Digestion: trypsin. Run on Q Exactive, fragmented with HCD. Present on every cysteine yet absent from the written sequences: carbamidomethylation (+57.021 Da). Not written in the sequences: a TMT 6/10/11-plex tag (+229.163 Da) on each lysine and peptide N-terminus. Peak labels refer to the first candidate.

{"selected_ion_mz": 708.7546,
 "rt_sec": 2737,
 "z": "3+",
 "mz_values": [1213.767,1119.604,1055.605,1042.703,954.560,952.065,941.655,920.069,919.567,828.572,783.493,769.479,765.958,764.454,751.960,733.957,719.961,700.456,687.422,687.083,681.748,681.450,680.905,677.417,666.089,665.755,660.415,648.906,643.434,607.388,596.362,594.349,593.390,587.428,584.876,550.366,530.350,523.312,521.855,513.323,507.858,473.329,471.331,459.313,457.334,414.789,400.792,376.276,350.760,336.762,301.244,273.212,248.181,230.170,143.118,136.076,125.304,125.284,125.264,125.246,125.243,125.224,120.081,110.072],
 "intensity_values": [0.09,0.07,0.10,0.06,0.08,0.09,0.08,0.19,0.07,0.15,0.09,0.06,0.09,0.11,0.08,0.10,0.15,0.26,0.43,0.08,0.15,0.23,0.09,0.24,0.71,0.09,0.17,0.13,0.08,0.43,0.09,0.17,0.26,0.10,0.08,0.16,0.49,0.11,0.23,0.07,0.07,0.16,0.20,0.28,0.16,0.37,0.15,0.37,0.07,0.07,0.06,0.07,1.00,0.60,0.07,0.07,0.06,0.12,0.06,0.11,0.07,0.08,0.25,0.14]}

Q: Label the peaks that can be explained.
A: {"y1": 376.276, "y2": 523.312, "y3": 594.349, "y5": 764.454, "b1": 587.428, "b2^2": 350.760, "b3": 828.572, "b3^2": 414.789, "b4": 941.655, "b4^2": 471.331, "b5": 1042.703, "b5^2": 521.855, "b6^2": 550.366, "b7": 1213.767, "b7^2": 607.388, "b8^2": 680.905, "b10^2": 765.958, "y2-CH4SO": 459.313, "y3-CH4SO": 530.350, "y4-CH4SO": 643.434, "y5-CH4SO": 700.456, "y9-CH4SO": 1119.604, "parent-CH4SO^3": 687.422, "cleaved tag": 230.170}

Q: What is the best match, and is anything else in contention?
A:
  KLQITGNM[Oxidation]GLAM[Oxidation]K (99%)

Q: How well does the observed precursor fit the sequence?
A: Error in ppm: +0.2 (calculated m/z 708.7544).

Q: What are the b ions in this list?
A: b1, b2, b3, b4, b5, b6, b7, b8 and b10.